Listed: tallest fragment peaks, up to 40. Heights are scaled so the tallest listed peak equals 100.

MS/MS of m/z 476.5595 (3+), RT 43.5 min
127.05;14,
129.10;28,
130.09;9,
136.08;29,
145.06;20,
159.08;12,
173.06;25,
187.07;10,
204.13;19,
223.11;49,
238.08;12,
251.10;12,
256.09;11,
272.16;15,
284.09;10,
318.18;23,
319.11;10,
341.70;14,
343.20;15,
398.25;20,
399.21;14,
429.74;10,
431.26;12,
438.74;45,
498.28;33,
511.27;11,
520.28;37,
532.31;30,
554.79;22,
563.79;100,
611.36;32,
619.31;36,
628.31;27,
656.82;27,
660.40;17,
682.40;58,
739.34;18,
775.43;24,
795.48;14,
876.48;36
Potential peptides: {"DGESYTDKTINGK": 0.99}
Mods: none
Chemical formula: C59H94N16O25
Explained intensity: 71%
Bond coverage: 11 of 12
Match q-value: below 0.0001
Protein match: Cell wall-binding repeat protein (CLOSTASPAR_06705, C0DBP8)
Position in protein: 181-193
Organism: [Clostridium] asparagiforme
Order not fixed by the main ion series: G12-K13
Labelled peaks:
y1-H2O	129.10
y1-NH3	130.09
immonium Y	136.08
a2	145.06
internal-GE-CO	159.08
b2	173.06
internal-GE	187.07
y2	204.13
internal-SY-CO	223.11
internal-SY	251.10
b3-H2O	284.09
y3	318.18
y8-H2O++	429.74
y4	431.26
y8++	438.74
y9-H2O++	511.27
y9++	520.28
y5	532.31
y10-H2O++	554.79
y10++	563.79
y11-H2O++	619.31
y11++	628.31
y12++	656.82
y6	660.40
y7	775.43
y8	876.48

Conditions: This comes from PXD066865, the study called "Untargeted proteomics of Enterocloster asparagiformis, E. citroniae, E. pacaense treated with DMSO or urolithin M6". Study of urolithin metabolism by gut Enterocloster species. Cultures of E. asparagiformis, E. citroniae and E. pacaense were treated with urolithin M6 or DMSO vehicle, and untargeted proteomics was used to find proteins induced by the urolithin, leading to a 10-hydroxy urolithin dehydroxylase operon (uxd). Experimental condition: material: cell lysate; treatment: vehicle (DMSO); time: 4 h. Protein digestion was performed with trypsin. These spectra were measured on Orbitrap Fusion.